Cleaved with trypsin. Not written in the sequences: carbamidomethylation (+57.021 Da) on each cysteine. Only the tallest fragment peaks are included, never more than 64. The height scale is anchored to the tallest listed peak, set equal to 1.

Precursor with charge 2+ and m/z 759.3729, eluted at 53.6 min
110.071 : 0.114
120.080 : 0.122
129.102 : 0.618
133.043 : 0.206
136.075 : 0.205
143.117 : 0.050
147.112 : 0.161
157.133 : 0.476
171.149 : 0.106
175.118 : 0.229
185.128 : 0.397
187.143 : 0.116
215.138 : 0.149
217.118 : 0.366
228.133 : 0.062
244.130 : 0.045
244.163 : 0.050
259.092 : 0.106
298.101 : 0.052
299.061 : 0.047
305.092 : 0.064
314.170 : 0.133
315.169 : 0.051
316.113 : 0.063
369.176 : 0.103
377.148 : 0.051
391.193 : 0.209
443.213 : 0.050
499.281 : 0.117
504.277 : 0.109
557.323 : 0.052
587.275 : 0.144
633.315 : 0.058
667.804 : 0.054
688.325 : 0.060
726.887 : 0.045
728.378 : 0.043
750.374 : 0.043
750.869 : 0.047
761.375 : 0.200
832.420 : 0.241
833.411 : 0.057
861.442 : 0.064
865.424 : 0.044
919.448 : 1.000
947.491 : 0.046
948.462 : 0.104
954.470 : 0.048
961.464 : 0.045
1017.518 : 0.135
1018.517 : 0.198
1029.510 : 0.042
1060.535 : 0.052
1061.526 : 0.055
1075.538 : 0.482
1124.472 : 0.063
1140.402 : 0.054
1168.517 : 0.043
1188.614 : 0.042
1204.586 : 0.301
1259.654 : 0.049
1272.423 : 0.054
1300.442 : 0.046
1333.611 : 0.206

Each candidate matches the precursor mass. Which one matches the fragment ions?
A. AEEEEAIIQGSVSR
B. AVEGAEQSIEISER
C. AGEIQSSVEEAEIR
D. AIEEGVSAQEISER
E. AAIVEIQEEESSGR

The answer is D. Matched b and y ions per candidate: 2 for A, 4 for B, 1 for C, 14 for D and 1 for E.

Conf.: 0.99
Peak labels:
y1 175.118
y3 391.193
y4 504.277
y5 633.315
y6 761.375
y7 832.420
y8 919.448
y9 1018.517
y10 1075.538
y11 1204.586
y12 1333.611
b2 185.128
b3 314.170
b4 443.213
a2 157.133
p-H2O^2 750.374
p-NH3^2 750.869
internal-GVS 244.130
internal-EE 259.092
internal-EEG-H2O 298.101
internal-EEG 316.113